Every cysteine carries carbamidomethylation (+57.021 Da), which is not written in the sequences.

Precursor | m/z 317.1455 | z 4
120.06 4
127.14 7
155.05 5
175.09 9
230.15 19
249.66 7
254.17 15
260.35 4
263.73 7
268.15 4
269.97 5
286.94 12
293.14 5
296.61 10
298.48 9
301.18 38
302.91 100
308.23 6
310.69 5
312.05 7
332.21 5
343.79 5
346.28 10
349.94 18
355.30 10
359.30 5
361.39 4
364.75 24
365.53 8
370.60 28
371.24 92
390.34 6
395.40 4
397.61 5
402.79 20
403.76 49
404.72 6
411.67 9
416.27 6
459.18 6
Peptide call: GPM[+15.9949]SHGSHFHR
Chance of being right: 0.99
PTMs: oxidation on M3; Chemical formula: C53H76N20O15S; Precursor mass error: +0.7 ppm; Intensity explained: 27%; Bond coverage: 6 of 10; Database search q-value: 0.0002; Taxon: Staphylococcus aureus; Precursor neutral mass: 1264.553 Da; Residues whose order the peaks leave open: M3-H5, G6-H8
Annotation: 120.06 -> immonium F; 127.14 -> a2; 155.05 -> b2; 175.09 -> y1; 230.15 -> y3^2+; 312.05 -> y2; 364.75 -> b10^3+; 370.60 -> y6^2+; 403.76 -> y10^3+; 459.18 -> y3

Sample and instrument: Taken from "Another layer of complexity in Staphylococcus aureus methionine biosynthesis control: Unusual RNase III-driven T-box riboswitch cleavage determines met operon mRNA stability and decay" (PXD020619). The sample was sourced from Staphylococcus aureus subsp. aureus str. Newman. Sample conditions: strain: Newman; material: cells; medium: chemically defined medium without methionine; treatment: methionine addition after methionine deprivation; dose: 10 mM methionine; time: 60 min after methionine addition; method: Orbitrap Elite, label-free. The peptides result from digestion with trypsin. The fragments were produced by CID. The fragment scans are low resolution (about ±0.5 m/z).